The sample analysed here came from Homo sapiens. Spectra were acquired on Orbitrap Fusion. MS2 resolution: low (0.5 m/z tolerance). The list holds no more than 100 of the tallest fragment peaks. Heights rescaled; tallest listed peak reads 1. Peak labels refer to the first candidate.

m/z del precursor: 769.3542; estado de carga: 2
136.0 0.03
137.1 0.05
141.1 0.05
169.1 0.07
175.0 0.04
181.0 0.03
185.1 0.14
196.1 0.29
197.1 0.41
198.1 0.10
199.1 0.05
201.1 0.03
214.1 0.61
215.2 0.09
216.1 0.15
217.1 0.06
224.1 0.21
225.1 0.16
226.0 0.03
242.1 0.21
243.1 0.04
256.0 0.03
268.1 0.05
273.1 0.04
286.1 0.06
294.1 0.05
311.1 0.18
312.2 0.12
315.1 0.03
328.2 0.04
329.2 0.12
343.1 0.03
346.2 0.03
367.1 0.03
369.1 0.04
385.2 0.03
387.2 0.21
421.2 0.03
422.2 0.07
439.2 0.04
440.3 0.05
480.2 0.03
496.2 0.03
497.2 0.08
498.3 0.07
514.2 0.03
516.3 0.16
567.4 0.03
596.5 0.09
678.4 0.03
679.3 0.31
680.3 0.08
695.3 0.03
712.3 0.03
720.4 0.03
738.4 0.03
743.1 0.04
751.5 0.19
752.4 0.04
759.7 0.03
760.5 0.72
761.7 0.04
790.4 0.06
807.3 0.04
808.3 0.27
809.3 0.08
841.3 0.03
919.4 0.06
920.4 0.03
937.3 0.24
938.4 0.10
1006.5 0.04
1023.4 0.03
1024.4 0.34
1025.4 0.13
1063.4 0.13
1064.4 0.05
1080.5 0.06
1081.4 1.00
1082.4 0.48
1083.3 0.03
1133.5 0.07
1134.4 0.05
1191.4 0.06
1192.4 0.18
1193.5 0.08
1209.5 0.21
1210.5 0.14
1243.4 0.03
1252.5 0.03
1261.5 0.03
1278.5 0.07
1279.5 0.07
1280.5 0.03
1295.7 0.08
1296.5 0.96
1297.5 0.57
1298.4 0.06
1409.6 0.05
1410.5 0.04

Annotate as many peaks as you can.
136.0  imm Y
185.1  y1
214.1  a2
224.1  b2-H2O
242.1  b2
268.1  y2-H2O
286.1  y2
311.1  b3-H2O
329.2  b3
369.1  y3-H2O
387.2  y3
439.2  b4-H2O
440.3  b4-NH3
496.2  b5-H2O
497.2  b5-NH3
514.2  b5
516.3  y4
596.5  y10-H2O++
679.3  y5
680.3  y5 isotope
712.3  b7-H2O
760.5  prec-H2O++
790.4  y6-H2O
808.3  y6
809.3  y6 isotope
841.3  b8-H2O
919.4  y7-H2O
937.3  y7
938.4  y7 isotope
1006.5  y8-H2O
1024.4  y8
1025.4  y8 isotope
1063.4  y9-H2O
1081.4  y9
1082.4  y9 isotope
1133.5  b10-H2O
1191.4  y10-H2O
1192.4  y10-NH3
1193.5  y10-NH3 isotope
1209.5  y10
1210.5  y10 isotope
1252.5  b11
1278.5  y11-H2O
1279.5  y11-NH3
1280.5  y11-NH3 isotope
1296.5  y11
1297.5  y11 isotope
1409.6  y12
1410.5  y12 isotope

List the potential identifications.
QLSQGSEEYETTR[Label:13C(6)15N(4)]
Confidence in the match: 99%

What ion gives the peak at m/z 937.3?
m/z 937.3 is y7: the last 7 residues (EEYETTR), charge 1+.

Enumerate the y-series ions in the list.
y1, y2, y3, y4, y5, y6, y7, y8, y9, y10, y11 and y12.